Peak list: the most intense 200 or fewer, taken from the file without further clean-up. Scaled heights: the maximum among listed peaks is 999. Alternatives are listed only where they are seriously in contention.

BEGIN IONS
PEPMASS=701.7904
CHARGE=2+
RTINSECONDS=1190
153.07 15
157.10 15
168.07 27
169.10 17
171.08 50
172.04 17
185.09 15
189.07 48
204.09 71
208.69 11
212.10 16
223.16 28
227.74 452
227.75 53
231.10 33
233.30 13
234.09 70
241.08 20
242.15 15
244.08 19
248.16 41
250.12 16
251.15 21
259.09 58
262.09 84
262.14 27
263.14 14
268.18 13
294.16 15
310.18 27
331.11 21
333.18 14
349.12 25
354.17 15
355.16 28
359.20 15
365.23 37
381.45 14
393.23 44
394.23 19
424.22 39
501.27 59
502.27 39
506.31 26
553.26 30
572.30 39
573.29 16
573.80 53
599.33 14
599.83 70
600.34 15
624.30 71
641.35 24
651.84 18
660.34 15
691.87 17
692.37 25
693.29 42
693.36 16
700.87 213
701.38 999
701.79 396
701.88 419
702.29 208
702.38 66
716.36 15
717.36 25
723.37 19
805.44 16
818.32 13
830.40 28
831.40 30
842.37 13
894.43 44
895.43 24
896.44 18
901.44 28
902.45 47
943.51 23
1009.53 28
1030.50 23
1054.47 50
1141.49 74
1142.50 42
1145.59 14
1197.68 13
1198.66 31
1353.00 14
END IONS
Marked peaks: 310.18 y2+ +YK, 424.22 y3+ +N, 553.26 y4+ +E, 624.30 y5+ +A, 723.37 y6+ +V, 894.43 y8+ +GN, 1054.47 y9+ +C[Carbamidomethyl], 1141.49 y10+ +S, 262.09 b2+ +C[Carbamidomethyl]T, 349.12 b3+ +S, 244.08 b2-H2O+, 331.11 b3-H2O+, 234.09 a2+, 701.79 precursor++, 702.29 precursor++ M+1, 895.43 y8+ M+1, 1142.50 y10+ M+1
Candidates:
1) C[Carbamidomethyl]TSC[Carbamidomethyl]GNVAENYK (prob. 99%)
Error: +0.7 ppm
Bond coverage: 8 of 11
Observed mass: 1401.566 Da
Probable co-eluting peptide: EELQANGSAPAADK/2 at m/z 700.84, with 259.09 b2+, 262.14 y2+, 333.18 y3+, 501.27 y5+, 716.36 y8+, 830.40 y9+, 901.44 y10+

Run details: The protease used was trypsin. Fragment ions were generated by HCD.